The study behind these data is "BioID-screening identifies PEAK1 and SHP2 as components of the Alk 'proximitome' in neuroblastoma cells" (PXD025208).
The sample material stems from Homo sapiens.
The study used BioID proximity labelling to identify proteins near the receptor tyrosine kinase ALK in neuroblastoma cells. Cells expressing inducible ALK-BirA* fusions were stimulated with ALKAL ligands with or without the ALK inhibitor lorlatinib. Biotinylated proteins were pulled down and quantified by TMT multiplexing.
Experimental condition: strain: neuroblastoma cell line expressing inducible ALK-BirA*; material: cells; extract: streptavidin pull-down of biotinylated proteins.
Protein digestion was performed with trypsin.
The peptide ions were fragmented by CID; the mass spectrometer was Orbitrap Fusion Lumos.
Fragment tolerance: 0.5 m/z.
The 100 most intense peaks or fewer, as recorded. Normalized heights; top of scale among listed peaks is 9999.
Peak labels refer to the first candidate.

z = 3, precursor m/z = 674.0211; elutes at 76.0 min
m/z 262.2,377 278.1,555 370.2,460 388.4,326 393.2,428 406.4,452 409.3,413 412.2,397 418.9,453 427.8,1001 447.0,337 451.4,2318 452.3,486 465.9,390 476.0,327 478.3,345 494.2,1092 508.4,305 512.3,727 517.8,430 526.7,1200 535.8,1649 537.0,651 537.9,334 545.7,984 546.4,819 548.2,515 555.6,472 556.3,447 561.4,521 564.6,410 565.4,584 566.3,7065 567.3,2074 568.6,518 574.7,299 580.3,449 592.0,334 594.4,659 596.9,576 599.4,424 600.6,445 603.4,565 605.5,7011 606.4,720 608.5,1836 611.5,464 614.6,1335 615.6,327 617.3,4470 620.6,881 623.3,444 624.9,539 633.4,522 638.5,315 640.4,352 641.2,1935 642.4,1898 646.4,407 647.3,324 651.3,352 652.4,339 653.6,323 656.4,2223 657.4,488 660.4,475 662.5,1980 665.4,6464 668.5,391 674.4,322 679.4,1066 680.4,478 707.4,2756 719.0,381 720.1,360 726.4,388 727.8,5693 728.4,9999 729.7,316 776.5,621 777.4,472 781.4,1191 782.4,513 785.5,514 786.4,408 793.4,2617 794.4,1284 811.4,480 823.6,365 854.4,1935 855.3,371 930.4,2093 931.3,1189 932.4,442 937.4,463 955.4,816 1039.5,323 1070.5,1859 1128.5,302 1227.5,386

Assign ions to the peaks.
451.4 -> y1 +K[TMTpro] | 566.3 -> y2 +D | 679.4 -> y3 +L | 793.4 -> y4 +N | 545.7 -> y7²⁺ +PTV | 620.6 -> y8²⁺ +C[Methylthio] | 781.4 -> b4 | 930.4 -> b5 +C[Methylthio] | 1128.5 -> b7 +PT | 1227.5 -> b8 +V | 614.6 -> b8²⁺ | 727.8 -> b10²⁺ +NL | 617.3 -> b3-NH3 | 605.5 -> b8-H2O²⁺ | 452.3 -> y1 M+1 | 567.3 -> y2 M+1 | 680.4 -> y3 M+1 | 782.4 -> b4 M+1 | 794.4 -> y4 M+1 | 931.3 -> b5 M+1

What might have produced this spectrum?
* [TMTpro]-NQSFC[Methylthio]PTVNLDK[TMTpro] (prob. 99%)

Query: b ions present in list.
b4, b5, b7, b8 and b10.